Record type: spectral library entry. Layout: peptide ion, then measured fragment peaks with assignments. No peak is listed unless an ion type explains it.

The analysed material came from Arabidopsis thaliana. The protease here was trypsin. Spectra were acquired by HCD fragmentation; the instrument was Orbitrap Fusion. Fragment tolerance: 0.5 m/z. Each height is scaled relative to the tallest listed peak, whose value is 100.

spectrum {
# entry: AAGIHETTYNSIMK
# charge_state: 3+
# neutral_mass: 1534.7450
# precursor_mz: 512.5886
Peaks
278.20  44 "y2"; 290.16  12 "b6++"
478.27  16 "y4"; 592.34  24 "y5"
593.42  8 "y5 isotope"; 612.62  100 "y10++"
680.22  27 "b7"; 697.45  30 "y12++"
732.85  25 "y13++"; 755.37  24 "y6"
781.33  8 "b8"; 856.45  14 "y7"
857.30  10 "y7 isotope"; 957.52  29 "y8"
1086.42  37 "y9"; 1087.41  15 "y9 isotope"
1223.56  8 "y10"
}
Reliability: near certain, 99%

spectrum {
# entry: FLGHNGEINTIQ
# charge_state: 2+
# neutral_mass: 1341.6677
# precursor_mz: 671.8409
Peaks
233.15  25 "a2"; 260.12  48 "y2"
427.12  24 "a4"; 491.69  34 "b9++"
569.21  26 "b5"; 598.31  24 "y11++ or a6"
662.80  24 "precursor-H2O++"; 755.41  88 "b7"
756.30  29 "b7 isotope"; 868.40  92 "b8"
869.38  49 "b8 isotope"; 982.48  40 "b9"
983.53  24 "b9 isotope"; 1065.47  100 "b10-H2O or y10-NH3"
1083.53  78 "b10"; 1084.56  67 "b10 isotope"
1178.56  33 "b11-H2O or y11-NH3"; 1195.61  23 "y11"
1196.54  38 "b11"
}
Reliability: near certain, 99%

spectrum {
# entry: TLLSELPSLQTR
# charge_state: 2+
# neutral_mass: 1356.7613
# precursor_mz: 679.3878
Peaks
215.12  43 "b2"; 328.23  8 "b3"
397.27  4 "b4-H2O"; 415.33  3 "b4"
526.28  9 "b5-H2O"; 544.25  4 "b5"
604.41  4 "y5"; 639.48  4 "b6-H2O"
657.44  3 "b6"; 701.38  100 "y6"
702.56  41 "y6 isotope"; 814.49  26 "y7"
815.61  12 "y7 isotope"; 943.55  16 "y8"
944.61  7 "y8 isotope"; 1030.52  45 "y9"
1031.52  28 "y9 isotope"; 1143.62  27 "y10"
1144.59  18 "y10 isotope"
}
Reliability: near certain, 99%